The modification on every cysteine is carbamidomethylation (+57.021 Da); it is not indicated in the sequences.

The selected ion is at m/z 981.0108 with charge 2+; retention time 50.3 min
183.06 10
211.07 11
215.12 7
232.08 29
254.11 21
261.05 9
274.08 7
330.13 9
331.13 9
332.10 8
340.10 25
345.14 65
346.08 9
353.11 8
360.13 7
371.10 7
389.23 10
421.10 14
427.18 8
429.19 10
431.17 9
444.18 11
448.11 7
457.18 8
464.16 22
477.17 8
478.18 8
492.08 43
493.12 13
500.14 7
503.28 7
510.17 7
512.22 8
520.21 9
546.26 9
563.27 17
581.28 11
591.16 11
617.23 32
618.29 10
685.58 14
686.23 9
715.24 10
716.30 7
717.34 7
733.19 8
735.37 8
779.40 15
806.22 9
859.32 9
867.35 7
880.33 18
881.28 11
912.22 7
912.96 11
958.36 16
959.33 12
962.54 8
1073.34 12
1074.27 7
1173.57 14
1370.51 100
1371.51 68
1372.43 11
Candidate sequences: {"ACLFVPSIDVLN[+0.9840]QNTLR": "50%", "ACLFVPSIDVLNQ[+0.9840]NTLR": "35%", "ACLFVPSIDVLNQN[+0.9840]TLR": "10%"}
Localization is not certain.
Species: Homo sapiens
Assigned peaks under the best match:
mz,ion
232.08,b2
345.14,b3
371.10,y3-H2O
389.23,y3
464.16,a4
492.08,b4
493.12,b4 13C
503.28,y4
563.27,a5
591.16,b5
735.37,y13²⁺
859.32,y7
958.36,y8
959.33,y8 13C
1073.34,y9
1074.27,y9 13C
1370.51,y12
1371.51,y12 13C

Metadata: Biological source: Homo sapiens. Enzyme: trypsin. Spectra were acquired by HCD fragmentation; the instrument was Orbitrap Fusion Lumos. Fragment tolerance: 0.5 m/z.